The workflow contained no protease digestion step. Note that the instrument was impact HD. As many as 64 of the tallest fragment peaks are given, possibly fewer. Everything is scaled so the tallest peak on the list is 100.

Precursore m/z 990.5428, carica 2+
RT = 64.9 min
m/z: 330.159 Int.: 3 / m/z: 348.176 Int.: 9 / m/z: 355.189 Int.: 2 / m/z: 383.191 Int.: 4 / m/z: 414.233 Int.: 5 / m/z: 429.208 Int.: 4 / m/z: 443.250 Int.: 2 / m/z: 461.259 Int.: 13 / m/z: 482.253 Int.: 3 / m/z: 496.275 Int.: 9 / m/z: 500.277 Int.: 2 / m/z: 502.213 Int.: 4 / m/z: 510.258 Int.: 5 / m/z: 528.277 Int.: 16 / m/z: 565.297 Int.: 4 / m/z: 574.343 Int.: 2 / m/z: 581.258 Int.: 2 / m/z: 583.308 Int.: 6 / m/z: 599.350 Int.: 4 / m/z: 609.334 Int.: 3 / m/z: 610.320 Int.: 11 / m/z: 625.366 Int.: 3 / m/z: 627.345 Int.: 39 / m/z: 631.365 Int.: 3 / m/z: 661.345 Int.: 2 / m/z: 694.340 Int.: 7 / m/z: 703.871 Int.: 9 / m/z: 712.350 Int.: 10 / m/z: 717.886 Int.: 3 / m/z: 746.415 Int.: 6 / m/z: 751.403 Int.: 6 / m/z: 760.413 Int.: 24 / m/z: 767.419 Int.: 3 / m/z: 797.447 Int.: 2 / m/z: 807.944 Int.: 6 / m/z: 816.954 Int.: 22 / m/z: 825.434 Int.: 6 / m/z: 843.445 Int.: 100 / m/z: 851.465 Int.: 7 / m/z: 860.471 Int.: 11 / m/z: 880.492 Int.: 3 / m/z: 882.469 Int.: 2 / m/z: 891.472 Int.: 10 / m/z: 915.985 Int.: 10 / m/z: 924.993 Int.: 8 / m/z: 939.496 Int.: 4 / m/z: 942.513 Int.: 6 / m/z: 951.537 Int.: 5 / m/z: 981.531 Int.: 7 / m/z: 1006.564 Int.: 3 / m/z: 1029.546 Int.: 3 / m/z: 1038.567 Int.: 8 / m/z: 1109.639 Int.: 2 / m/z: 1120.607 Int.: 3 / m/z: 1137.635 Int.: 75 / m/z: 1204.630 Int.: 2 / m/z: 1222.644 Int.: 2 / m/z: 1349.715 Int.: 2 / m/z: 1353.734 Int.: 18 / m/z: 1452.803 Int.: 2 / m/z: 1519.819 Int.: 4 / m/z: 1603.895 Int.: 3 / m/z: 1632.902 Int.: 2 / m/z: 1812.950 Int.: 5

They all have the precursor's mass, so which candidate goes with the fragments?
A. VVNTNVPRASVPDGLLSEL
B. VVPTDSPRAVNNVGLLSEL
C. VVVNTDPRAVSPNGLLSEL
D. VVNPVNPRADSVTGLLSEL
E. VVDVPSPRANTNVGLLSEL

Best fit: A

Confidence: firm
Marked peaks:
y3	348.176
internal-PDGL	383.191
b4	414.233
internal-VNTN	429.208
y4-H2O	443.250
y4	461.259
internal-PDGLL	496.275
b5	528.277
y5	574.343
internal-PDGLLS	583.308
a6	599.350
b6-H2O	609.334
b6-NH3	610.320
b6	627.345
y6	631.365
b14++	703.871
b15-H2O++	751.403
b15++	760.413
b16-H2O++	807.944
b16++	816.954
y8-H2O	825.434
y8	843.445
b17-H2O++	851.465
b17++	860.471
b8	880.492
y17-H2O++	882.469
y17++	891.472
b18-H2O++	915.985
b18++	924.993
y9	942.513
b9	951.537
prec-H2O++	981.531
y10	1029.546
b10	1038.567
a11	1109.639
b11-NH3	1120.607
b11	1137.635
b13	1349.715
y13	1353.734
y14	1452.803
b15	1519.819
b16	1632.902